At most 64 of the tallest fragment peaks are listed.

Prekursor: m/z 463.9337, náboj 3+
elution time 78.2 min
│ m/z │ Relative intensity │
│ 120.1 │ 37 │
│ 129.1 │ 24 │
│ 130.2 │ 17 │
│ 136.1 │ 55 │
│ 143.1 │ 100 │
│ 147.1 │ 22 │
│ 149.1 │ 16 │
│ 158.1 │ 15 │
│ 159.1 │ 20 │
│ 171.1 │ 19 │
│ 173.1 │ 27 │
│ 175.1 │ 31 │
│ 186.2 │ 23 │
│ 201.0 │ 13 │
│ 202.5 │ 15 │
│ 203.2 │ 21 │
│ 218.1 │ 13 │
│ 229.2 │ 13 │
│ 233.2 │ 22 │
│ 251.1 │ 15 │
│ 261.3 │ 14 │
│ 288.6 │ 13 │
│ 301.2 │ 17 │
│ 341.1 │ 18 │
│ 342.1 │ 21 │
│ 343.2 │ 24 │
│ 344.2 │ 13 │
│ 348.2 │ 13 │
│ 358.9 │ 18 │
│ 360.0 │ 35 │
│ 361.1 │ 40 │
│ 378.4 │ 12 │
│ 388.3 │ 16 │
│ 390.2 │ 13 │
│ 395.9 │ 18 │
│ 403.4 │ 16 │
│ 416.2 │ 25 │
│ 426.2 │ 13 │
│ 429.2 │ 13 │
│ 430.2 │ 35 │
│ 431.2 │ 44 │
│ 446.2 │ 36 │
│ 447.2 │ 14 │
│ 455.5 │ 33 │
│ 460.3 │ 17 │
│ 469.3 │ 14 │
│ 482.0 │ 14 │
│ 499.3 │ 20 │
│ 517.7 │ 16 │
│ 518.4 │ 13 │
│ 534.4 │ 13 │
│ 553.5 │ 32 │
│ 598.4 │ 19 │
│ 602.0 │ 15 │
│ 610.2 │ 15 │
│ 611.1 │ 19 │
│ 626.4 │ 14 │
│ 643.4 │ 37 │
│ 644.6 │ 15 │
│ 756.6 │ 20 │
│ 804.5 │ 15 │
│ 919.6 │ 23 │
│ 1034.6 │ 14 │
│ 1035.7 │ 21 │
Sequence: GINADYLNLLKR (0.99)
Modified residues: none
Molecular formula: C62H104N18O18
Mass error: +1.2 ppm
Share of listed intensity explained: 33%
Measured neutral mass: 1388.779 Da
Assigned peaks: 143.1 [a2], 136.1 [immonium Y], 431.2 [b8^2+], 643.4 [y5], 553.5 [y9^2+], 175.1 [y1], 416.2 [y3], 919.6 [y7], 756.6 [y6], 171.1 [b2], 460.3 [y7^2+], 158.1 [y1-17], 644.6 [y5 isotope], 1034.6 [y8], 626.4 [y5-17]

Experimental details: Protein digestion was performed with trypsin. The instrument was Orbitrap Fusion, and the fragmentation method was HCD. The fragment scans are low resolution (about ±0.5 m/z).